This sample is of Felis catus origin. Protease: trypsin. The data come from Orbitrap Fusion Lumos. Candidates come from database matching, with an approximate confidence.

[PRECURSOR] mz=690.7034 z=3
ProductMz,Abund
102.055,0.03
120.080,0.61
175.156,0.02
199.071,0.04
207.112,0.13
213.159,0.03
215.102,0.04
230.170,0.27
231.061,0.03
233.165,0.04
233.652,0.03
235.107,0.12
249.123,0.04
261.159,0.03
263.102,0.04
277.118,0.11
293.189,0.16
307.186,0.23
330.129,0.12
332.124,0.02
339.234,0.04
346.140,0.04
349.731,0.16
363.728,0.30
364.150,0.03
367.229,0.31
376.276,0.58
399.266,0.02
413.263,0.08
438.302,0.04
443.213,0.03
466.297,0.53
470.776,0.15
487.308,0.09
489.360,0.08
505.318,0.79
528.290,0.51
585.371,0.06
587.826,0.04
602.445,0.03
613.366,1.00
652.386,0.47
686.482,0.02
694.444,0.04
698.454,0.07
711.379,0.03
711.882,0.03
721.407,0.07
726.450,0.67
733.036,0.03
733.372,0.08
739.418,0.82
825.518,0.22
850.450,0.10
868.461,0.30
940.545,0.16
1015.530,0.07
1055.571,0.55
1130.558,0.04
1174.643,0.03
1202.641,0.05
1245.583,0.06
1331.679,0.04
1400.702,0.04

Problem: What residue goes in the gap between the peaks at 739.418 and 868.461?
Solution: gap=129.043; residue=glutamate (E); residue mass=129.043

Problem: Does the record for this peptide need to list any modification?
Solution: Yes, the following: a TMT 6/10/11-plex tag on the N-terminus and a TMT 6/10/11-plex tag on K13.

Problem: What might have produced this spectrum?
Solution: [TMT6plex]-HVFIVDDFESFEK[TMT6plex] (prob. 99%)

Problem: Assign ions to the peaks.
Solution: 613.366 -> b3, 739.418 -> y4, 505.318 -> y2, 726.450 -> b4, 120.080 -> immonium F, 376.276 -> y1, 1055.571 -> b7, 466.297 -> b2, 528.290 -> b7²⁺, 652.386 -> y3, 367.229 -> b1, 868.461 -> y5, 363.728 -> b4²⁺, 230.170 -> tag ion, 307.186 -> b3²⁺, 825.518 -> b5, 940.545 -> b6, 470.776 -> b6²⁺, 207.112 -> internal SF-CO, 235.107 -> internal SF, 330.129 -> internal VDD, 277.118 -> internal FE, 850.450 -> y5-H2O, 487.308 -> y2-H2O, 413.263 -> b5²⁺, 698.454 -> a4, 721.407 -> y4-H2O, 1015.530 -> y6, 1245.583 -> y8, 585.371 -> a3, 1202.641 -> b8, 249.123 -> internal FE-CO, 263.102 -> internal DF, 233.165 -> internal FI-CO, 339.234 -> a1, 1130.558 -> y7, 346.140 -> internal FES-H2O, 215.102 -> internal VD, 1331.679 -> b9, 438.302 -> a2, 1400.702 -> b10-H2O, 364.150 -> internal FES, 233.652 -> b2²⁺, 213.159 -> internal IV, 443.213 -> internal IVDD, 1174.643 -> a8, 231.061 -> internal DD, 102.055 -> immonium E, 261.159 -> internal FI

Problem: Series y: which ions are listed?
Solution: y1, y2, y3, y4, y5, y6, y7 and y8.

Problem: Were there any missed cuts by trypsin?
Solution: Zero.